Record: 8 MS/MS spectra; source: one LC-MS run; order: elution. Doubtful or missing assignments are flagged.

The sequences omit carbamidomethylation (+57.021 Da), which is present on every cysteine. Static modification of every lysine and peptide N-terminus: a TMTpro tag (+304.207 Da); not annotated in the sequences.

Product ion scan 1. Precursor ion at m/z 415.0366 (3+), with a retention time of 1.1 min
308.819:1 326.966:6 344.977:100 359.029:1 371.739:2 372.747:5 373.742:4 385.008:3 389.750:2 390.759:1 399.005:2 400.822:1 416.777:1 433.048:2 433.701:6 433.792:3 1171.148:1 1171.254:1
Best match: unknown

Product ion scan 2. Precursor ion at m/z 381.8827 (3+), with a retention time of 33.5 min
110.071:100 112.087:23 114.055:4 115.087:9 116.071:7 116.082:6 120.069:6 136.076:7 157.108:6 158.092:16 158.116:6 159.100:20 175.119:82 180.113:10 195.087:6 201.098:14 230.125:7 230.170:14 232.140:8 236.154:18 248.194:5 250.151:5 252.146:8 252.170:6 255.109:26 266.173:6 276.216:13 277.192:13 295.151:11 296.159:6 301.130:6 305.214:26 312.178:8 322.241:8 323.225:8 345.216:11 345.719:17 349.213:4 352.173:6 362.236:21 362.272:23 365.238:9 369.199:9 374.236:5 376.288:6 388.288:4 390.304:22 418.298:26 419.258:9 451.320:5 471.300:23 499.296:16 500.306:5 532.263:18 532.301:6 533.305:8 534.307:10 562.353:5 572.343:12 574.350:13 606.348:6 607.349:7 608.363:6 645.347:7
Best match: GHIYHGR [90%]
Peak annotations: 175.12 y1 | 232.14 y2 | 369.20 y3 | 532.26 y4 | 645.35 y5 | 362.24 b1 | 499.30 b2 | 250.15 b2 2+ | 157.11 y1-H2O | 158.09 y1-NH3 | 352.17 y3-NH3 | 471.30 a2 | 110.07 imm. H | 112.09 imm. R-NH3 | 136.08 imm. Y | 305.21 intact tag

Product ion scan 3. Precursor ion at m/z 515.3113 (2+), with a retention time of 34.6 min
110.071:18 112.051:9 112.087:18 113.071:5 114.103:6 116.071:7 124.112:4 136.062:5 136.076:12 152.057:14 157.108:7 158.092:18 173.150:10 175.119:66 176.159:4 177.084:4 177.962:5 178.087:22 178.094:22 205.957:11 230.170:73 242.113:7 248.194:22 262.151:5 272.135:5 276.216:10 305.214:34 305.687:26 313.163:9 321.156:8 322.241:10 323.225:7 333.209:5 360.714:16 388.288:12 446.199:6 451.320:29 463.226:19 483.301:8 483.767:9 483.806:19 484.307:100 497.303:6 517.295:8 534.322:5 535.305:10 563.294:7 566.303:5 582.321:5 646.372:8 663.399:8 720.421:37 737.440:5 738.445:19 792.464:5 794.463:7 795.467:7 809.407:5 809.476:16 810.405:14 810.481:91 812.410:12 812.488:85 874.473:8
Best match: not identified

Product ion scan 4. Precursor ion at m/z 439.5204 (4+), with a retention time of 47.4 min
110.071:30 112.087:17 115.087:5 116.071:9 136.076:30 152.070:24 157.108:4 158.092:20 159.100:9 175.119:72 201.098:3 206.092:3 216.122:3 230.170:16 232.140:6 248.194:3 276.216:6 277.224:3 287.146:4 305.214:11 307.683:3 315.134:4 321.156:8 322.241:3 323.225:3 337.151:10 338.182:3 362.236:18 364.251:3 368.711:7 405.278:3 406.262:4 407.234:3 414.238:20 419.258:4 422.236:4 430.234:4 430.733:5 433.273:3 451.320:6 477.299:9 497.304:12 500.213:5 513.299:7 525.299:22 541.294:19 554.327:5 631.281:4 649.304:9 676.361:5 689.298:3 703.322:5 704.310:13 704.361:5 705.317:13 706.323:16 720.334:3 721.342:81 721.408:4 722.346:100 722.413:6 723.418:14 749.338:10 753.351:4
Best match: TAHEKEK [35%]
Peak annotations: 451.32 y1 | 406.26 b1 | 477.30 b2 | 307.68 b3 2+ | 110.07 imm. H | 305.21 intact tag

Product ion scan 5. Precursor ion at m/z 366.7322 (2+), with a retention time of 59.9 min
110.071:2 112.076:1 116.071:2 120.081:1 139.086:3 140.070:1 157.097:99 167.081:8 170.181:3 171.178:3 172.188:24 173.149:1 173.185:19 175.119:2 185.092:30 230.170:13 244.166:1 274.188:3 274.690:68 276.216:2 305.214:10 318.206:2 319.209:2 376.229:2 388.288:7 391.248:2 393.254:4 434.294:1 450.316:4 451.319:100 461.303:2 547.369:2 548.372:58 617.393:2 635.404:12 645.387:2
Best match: no confident match

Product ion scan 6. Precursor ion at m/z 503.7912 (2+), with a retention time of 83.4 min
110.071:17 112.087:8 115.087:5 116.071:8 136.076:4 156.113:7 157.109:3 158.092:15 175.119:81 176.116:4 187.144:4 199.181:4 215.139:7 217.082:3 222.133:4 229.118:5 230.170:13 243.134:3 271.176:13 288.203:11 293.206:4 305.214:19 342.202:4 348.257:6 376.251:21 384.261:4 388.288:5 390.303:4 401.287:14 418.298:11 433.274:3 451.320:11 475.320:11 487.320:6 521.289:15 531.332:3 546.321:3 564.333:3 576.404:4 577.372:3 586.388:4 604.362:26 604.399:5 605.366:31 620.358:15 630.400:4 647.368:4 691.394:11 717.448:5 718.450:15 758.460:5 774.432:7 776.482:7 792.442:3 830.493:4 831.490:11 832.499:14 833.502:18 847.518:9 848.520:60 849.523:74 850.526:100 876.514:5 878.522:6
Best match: none found

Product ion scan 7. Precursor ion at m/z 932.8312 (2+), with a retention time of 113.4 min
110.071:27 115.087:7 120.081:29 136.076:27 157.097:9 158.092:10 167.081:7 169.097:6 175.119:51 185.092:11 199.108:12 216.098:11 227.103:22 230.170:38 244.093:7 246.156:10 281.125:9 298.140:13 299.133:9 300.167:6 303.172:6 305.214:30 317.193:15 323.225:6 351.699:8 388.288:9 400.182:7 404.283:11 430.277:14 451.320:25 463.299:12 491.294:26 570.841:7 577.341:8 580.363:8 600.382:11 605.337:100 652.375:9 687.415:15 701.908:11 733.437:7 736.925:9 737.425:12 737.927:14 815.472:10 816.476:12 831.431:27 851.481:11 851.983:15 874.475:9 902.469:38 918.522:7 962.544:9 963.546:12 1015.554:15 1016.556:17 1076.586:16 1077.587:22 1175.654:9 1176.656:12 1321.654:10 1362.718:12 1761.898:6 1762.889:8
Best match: no peptide assigned

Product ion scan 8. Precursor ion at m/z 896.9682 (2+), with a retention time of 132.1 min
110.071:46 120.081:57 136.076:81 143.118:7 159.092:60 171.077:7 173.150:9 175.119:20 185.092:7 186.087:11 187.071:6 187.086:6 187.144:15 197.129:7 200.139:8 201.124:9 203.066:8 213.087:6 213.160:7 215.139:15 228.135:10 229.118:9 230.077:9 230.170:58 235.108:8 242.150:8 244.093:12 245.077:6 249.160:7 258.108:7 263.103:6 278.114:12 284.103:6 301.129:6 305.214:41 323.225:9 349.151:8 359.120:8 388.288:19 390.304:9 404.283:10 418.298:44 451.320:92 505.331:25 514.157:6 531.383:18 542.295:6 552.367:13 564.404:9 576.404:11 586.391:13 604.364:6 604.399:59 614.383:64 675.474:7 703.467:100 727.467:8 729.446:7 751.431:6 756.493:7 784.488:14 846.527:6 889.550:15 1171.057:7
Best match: no confident match

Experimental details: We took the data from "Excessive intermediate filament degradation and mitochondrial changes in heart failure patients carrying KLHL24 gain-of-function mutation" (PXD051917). Sample species: Homo sapiens. Proteins were subjected to digestion with trypsin. Measured on Orbitrap Exploris 480 (HCD).